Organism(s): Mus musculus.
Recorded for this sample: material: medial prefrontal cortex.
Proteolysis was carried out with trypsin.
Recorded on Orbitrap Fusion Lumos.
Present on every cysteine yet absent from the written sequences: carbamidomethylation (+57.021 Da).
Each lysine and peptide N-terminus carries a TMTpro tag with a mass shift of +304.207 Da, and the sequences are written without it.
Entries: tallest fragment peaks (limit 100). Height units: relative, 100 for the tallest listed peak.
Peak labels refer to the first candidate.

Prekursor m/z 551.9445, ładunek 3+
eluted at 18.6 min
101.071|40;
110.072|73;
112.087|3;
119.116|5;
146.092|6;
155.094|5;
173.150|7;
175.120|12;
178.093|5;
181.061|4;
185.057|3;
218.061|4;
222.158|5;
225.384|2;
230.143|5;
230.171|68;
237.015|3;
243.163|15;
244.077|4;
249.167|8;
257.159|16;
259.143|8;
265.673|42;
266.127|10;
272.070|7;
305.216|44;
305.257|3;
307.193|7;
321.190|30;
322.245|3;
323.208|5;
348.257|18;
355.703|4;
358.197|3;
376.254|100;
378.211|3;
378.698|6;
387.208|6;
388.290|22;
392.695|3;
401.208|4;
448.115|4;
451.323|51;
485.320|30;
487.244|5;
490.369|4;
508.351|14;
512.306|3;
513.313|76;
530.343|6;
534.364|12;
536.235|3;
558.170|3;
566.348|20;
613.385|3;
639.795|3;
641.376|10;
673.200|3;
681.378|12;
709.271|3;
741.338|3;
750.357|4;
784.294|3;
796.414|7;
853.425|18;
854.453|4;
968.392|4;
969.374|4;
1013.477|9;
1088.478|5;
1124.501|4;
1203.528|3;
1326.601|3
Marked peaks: 101.071 = imm. Q; 110.072 = imm. H; 218.061 = int. CG; 257.159 = b2++; 266.127 = int. HQ; 305.216 = whole tag; 321.190 = b3++; 348.257 = a1+; 376.254 = b1+; 392.695 = b4-NH3++; 401.208 = b4++; 448.115 = int. CGDD; 451.323 = y1+; 485.320 = a2+; 513.313 = b2+; 536.235 = b7-NH3++; 566.348 = y2+; 613.385 = a3+; 639.795 = y8++; 641.376 = b3+; 681.378 = y3+; 796.414 = y4+; 853.425 = y5+; 1013.477 = y6+; 1088.478 = b7+; 1124.501 = y7-NH3+; 1203.528 = b8+
Match: AHQCGDDDK
Confidence in the match: confident, 99%
Modified residues: only the fixed ones | Elemental formula: C55[13C]14H110N16[15N]4O24S | Calculated mass: 1652.8074 Da | Precursor error: +2.6 ppm | Share of listed intensity explained: 63% | Bond coverage: 8 of 8 | Neutral mass: 1652.812 Da